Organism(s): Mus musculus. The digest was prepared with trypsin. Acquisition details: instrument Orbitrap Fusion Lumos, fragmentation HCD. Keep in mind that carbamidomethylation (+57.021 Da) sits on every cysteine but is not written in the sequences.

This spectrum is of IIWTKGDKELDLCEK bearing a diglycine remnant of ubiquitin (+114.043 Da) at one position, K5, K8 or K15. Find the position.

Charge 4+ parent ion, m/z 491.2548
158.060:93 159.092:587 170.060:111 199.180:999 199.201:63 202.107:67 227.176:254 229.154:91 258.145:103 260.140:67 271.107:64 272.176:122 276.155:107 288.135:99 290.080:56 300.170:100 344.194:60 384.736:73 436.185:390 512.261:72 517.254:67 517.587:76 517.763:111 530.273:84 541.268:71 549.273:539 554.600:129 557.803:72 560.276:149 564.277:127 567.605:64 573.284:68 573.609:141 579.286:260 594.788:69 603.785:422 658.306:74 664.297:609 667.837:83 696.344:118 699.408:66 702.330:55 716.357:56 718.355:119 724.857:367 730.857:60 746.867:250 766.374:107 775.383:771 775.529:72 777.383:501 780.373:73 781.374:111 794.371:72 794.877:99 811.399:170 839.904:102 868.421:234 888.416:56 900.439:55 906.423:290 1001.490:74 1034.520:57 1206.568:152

Modification site K5, peptide IIWTK(gg)GDKELDLCEK. The evidence from y8++ at 517.763, y10++ at 603.785 and y10 at 1206.568 fits K5 and not K8. Modification at K5 explains y4 at 549.273, y5 at 664.297 and y6 at 777.383; modification at K15 does not.

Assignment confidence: almost certain, 99%
Assigned peaks:
276.16 → y2
436.19 → y3
549.27 → y4
664.30 → y5
777.38 → y6
906.42 → y7
1034.52 → y8
517.76 → y8++
1206.57 → y10
603.79 → y10++
724.86 → y11++
775.38 → y12++
517.25 → y12+++
868.42 → y13++
579.29 → y13+++
227.18 → b2
258.15 → y2-H2O
888.42 → y7-H2O
594.79 → y10-H2O++
766.37 → y12-H2O++
199.18 → a2
260.14 → internal WT-CO
272.18 → internal IW-CO
288.14 → internal WT
290.08 → internal CE
300.17 → internal IW
344.19 → internal TK(gg)
512.26 → internal WTK(gg)-H2O
530.27 → internal WTK(gg)
159.09 → immonium W
517.59 → y12+++ 13C